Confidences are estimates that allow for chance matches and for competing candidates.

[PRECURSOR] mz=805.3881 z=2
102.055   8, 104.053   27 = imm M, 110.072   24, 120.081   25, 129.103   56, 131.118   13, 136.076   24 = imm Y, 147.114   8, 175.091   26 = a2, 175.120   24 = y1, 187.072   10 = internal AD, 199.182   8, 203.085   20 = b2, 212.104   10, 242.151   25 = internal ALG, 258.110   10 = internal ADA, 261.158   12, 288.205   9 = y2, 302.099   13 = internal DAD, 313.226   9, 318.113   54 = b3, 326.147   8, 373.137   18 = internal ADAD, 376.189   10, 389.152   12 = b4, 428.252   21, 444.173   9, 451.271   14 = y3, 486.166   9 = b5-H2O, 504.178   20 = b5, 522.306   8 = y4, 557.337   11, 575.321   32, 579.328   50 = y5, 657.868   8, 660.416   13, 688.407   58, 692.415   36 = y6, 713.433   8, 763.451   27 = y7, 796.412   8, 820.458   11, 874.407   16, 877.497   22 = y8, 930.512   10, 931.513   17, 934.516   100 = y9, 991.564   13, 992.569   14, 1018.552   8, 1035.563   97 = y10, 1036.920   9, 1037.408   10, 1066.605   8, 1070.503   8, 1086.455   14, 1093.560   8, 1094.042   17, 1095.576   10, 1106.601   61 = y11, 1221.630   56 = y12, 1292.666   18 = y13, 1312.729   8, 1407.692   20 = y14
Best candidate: MADADATGNALGAYLR
Confidence: 0.99
Other possibilities: none
Modifications: none
Mass error: +3.1 ppm
Order not fixed by the main ion series: M1-A2

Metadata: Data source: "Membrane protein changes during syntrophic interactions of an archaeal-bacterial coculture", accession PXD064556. The study's record names Nitratidesulfovibrio vulgaris str. Hildenborough and Methanococcus maripaludis S2. Sample conditions: material: whole cells; medium: CCMA medium, anaerobic, 37 °C; time: stationary phase. For digestion, trypsin was used. Spectra were acquired by HCD fragmentation; the instrument was Orbitrap Exploris 480.